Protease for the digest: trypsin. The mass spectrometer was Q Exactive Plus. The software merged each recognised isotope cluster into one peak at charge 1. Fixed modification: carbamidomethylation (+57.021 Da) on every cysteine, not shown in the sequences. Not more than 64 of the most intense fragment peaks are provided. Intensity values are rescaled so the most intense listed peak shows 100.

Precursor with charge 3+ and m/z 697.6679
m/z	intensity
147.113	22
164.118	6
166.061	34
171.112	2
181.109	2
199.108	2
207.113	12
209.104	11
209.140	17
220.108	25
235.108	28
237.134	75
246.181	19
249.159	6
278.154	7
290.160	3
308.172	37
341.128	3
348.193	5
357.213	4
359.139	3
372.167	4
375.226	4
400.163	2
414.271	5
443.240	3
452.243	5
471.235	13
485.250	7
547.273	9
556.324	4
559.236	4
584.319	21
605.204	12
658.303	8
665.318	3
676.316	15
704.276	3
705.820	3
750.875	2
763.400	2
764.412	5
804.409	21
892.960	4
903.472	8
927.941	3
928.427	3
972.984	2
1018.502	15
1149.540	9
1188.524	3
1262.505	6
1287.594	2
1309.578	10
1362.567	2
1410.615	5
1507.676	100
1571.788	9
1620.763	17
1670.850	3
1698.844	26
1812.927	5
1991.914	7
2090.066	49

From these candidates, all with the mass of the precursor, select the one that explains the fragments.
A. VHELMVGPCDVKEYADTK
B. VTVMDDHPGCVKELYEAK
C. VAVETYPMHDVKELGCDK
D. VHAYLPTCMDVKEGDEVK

Candidate D. The b and y ion matches total 4 for A, 2 for B, 3 for C and 23 for D.

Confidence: almost certain, 99%
Peak identities: y13 = 1507.676; b2 = 237.134; b3 = 308.172; internal AY = 235.108; y1 = 147.113; b5 = 584.319; y7 = 804.409; y2 = 246.181; a2 = 209.140; y14 = 1620.763; y9 = 1018.502; y6 = 676.316; b4 = 471.235; internal PTCMD = 605.204; internal AY-CO = 207.113; internal HA = 209.104; y11 = 1309.578; y10 = 1149.540; y5 = 547.273; y8 = 903.472; y6-H2O = 658.303; y17 = 1991.914; internal HAYL = 485.250; internal AYL = 348.193; y8++ = 452.243; b7-H2O = 764.412; y12 = 1410.615; y3-H2O = 357.213; internal HAY = 372.167; a5 = 556.324; y3 = 375.226; b10 = 1188.524; internal PTC-H2O = 341.128; y8-H2O++ = 443.240; y16++ = 927.941; b3-H2O = 290.160; internal PTC = 359.139; internal PTCMDV = 704.276; y12++ = 705.820; internal PT = 199.108; b11 = 1287.594; internal PT-CO = 171.112; internal HA-CO = 181.109